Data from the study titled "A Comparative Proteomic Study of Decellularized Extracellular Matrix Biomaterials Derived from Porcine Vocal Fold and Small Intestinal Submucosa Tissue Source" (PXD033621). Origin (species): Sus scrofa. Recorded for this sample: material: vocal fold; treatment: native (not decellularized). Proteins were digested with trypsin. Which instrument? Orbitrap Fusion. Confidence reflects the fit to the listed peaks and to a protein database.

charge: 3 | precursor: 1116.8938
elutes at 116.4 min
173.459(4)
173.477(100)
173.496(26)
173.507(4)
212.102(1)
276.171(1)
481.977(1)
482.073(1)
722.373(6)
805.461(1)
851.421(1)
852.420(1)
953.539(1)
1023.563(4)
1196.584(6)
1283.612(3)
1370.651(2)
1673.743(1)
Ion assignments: [(722.373, "y6"), (851.421, "y7"), (1196.584, "y10"), (1283.612, "y11"), (1370.651, "y12"), (1673.743, "y15"), (805.461, "b7"), (1023.563, "b9"), (852.420, "y7 iso1")]
Best hit: SVFKPFVFAPNISQLSDTSSPTFEPEYSVK, probability 0.90
Mods: none
Monoisotopic mass: 3347.6602 Da
Mass error: -0.2 ppm
Matched intensity: 15%
Bond coverage: 8 of 29
Observed mass: 3347.660 Da